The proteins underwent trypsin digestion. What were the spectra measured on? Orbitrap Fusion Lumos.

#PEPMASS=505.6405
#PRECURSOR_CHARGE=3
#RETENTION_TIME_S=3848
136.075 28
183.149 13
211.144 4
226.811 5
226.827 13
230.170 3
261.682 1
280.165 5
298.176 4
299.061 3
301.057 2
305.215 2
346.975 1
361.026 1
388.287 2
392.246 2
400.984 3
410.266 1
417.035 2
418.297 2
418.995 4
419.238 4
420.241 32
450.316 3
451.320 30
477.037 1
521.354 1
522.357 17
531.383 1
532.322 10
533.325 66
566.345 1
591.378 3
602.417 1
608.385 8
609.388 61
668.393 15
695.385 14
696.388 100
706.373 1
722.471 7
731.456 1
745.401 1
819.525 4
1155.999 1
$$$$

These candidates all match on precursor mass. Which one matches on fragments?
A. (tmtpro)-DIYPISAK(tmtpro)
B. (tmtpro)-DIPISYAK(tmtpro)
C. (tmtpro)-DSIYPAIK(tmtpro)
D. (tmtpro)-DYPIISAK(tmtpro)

Option A. Matched b and y ions per candidate: 10 for A, 5 for B, 2 for C and 6 for D.

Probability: 0.99
Fragment assignments:
* 451.320 = y1
* 522.357 = y2
* 261.682 = y2^2
* 609.388 = y3
* 722.471 = y4
* 819.525 = y5
* 410.266 = y5^2
* 420.241 = b1
* 533.325 = b2
* 696.388 = b3
* 591.378 = y3-H2O
* 392.246 = a1
* 668.393 = a3
* 183.149 = internal-PI-CO
* 211.144 = internal-PI
* 280.165 = internal-PIS-H2O
* 298.176 = internal-PIS
* 136.075 = imm. Y
* 305.215 = cleaved tag